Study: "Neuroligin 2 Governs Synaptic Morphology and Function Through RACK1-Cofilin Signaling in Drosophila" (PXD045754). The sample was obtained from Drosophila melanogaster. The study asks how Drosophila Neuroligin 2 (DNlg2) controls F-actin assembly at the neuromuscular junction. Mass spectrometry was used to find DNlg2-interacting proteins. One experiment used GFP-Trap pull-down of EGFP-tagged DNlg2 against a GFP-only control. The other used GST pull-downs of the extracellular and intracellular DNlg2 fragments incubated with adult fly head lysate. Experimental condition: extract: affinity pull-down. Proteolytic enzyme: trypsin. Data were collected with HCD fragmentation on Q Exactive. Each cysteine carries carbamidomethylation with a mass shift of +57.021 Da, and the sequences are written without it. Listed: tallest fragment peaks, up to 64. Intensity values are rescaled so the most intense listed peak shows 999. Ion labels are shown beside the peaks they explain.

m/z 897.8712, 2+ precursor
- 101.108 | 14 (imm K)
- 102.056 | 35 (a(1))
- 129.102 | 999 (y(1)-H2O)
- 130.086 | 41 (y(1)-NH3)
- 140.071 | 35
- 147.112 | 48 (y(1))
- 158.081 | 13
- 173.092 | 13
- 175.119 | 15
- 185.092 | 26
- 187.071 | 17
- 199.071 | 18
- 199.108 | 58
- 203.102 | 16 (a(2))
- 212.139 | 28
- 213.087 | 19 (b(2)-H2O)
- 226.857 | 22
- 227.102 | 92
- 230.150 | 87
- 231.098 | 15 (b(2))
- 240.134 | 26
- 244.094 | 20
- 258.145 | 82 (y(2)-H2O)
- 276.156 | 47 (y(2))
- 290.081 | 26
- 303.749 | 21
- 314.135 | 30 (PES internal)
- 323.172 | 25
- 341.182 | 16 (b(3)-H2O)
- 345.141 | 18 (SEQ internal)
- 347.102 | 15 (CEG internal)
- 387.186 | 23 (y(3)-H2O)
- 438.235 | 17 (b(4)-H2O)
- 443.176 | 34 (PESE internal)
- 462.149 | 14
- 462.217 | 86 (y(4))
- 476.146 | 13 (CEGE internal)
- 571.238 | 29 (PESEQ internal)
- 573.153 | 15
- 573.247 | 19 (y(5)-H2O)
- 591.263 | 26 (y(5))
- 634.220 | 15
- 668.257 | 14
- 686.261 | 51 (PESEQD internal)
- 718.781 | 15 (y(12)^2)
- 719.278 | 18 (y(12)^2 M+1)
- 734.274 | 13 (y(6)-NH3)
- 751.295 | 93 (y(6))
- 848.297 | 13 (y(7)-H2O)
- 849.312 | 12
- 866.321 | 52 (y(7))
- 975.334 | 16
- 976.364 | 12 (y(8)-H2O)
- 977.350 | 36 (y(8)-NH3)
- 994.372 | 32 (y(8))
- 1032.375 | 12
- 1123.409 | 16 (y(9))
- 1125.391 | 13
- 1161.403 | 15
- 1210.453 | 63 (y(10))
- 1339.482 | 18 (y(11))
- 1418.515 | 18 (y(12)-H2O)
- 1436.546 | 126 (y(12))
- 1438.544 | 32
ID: ETKPESEQDCEGEEK [99%]
PTMs: only the fixed ones | Calculated monoisotopic mass: 1793.7262 Da | Error: +0.9 ppm | Share of listed intensity explained: 76% | Backbone bonds with an ion: 12 of 14 | Observed mass: 1793.728 Da | Order not fixed by the main ion series: E1-T2, G12-E13